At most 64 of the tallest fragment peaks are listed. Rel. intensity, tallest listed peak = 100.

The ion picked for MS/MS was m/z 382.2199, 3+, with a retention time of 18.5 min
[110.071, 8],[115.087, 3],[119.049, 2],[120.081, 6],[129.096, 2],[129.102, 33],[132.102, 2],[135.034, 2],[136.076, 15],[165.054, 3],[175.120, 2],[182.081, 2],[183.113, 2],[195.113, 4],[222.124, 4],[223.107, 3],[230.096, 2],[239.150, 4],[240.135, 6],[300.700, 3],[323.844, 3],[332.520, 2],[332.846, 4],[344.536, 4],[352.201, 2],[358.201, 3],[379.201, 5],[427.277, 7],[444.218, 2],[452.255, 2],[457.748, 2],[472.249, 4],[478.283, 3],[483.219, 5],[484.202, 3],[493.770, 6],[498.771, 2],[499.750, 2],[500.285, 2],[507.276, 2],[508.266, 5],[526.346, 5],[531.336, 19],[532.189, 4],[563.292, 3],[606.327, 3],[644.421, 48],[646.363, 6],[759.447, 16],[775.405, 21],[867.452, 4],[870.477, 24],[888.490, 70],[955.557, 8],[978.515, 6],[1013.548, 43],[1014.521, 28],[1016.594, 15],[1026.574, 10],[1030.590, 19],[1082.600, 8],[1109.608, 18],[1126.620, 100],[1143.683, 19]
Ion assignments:
- 132.10: y1+ +L
- 644.42: y5+
- 759.45: y6+ +D
- 888.49: y7+ +E
- 1016.59: y8+ +K
- 1013.55: b8+
- 507.28: b8++
- 427.28: y3-NH3+
- 526.35: y4-NH3+
- 870.48: y7-H2O+
- 500.29: y8-NH3++
- 239.15: b2-H2O+
- 240.14: b2-NH3+
- 120.08: b2-H2O++
- 483.22: b4-H2O+
- 484.20: b4-NH3+
- 472.25: int. DTVR
Proposed peptides:
* QKEDTVRRL (99%)
Modified residues: none | Formula: C47H85N17O16 | Calculated mass: 1143.6360 Da | Explained intensity: 39% | Cleavages seen: 5 of 8 | Taxon: Homo sapiens

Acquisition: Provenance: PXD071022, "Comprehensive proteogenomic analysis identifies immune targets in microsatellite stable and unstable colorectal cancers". Organism(s): Homo sapiens. Recorded for this sample: material: primary tumor tissue (colon); clinical group: colorectal adenocarcinoma; extract: HLA class I peptides (W6/32 immunoprecipitation). No protease digestion was performed before the peptides were measured. MS/MS acquired on Orbitrap Ascend.